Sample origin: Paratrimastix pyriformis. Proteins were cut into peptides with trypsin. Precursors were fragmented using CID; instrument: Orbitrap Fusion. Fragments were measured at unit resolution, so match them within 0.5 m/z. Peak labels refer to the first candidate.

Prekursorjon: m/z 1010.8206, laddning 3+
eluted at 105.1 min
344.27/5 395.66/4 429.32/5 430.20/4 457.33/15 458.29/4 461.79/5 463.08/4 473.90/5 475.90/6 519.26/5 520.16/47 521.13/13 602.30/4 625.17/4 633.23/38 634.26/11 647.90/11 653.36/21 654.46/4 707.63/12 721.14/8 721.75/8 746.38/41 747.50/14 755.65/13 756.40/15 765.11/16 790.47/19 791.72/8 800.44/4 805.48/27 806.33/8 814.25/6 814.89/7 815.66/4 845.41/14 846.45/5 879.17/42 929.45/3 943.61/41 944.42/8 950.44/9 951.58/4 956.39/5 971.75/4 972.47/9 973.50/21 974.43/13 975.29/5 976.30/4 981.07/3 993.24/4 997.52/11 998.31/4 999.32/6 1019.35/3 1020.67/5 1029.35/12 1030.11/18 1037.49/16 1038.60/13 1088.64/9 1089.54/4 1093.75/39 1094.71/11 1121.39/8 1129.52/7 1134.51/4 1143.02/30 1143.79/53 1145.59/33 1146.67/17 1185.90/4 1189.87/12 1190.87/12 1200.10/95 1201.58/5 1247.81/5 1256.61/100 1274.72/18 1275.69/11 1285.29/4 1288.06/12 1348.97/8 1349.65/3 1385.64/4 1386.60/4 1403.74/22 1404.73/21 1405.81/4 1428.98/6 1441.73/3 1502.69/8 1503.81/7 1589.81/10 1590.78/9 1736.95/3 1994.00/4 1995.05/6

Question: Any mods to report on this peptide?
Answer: Yes - a TMT 6/10/11-plex tag on the N-terminus, carbamidomethylation on C6, carbamidomethylation on C9 and carbamidomethylation on C23.

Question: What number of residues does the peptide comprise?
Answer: 24 residues.

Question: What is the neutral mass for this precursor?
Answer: Subtract 1.00728 from the m/z and multiply the result by 3: 3029.440 Da.

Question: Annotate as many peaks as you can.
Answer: 463.08 y3 | 520.16 y4 | 633.23 y5 | 746.38 y6 | 845.41 y7 | 973.50 y8 | 1088.64 y9 | 1145.59 y10 | 1274.72 y11 | 1403.74 y12 | 1502.69 y13 | 1589.81 y14 | 1736.95 y15 | 1994.00 y17 | 997.52 y17^2 | 1121.39 y19^2 | 1189.87 y20^2 | 1288.06 y22^2 | 344.27 b1 | 457.33 b2 | 653.36 b4 | 790.47 b5 | 395.66 b5^2 | 950.44 b6 | 475.90 b6^2 | 1037.49 b7 | 519.26 b7^2 | 647.90 b9^2 | 1441.73 b10 | 721.75 b10^2 | 765.11 b11^2 | 814.89 b12^2 | 879.17 b13^2 | 943.61 b14^2 | 1029.35 b16^2 | 1093.75 b17^2 | 1143.02 b18^2 | 956.39 y8-17 | 1385.64 y12-18 | 1386.60 y12-17 | 805.48 b12-18^2 | 429.32 a2 | 1256.61 b20^2 or y11-18 | 458.29 b2+i | 521.13 y4+i | 634.26 y5+i | 654.46 b4+i | 747.50 y6+i | 846.45 y7+i | 951.58 b6+i | 974.43 y8+i | 1038.60 b7+i | 1089.54 y9+i | 1146.67 y10+i | 1275.69 y11+i | 1404.73 y12+i | 1503.81 y13+i | 1590.78 y14+i | 1995.05 y17+i

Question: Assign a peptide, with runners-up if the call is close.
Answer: [+229.1629]-NIPVHC[+57.0215]SPC[+57.0215]FSVEEGDQVIIGQC[+57.0215]R (prob. 99%)

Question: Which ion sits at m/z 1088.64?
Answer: The ion at m/z 1088.64 is y9, corresponding to the last 9 residues (DQVIIGQCR), charge 1+.

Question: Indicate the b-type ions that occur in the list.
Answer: b1, b2, b4, b5, b6, b7, b9, b10, b11, b12, b13, b14, b16, b17 and b18.

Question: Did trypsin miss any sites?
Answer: None present.

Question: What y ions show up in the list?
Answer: y3, y4, y5, y6, y7, y8, y9, y10, y11, y12, y13, y14, y15, y17, y19, y20 and y22.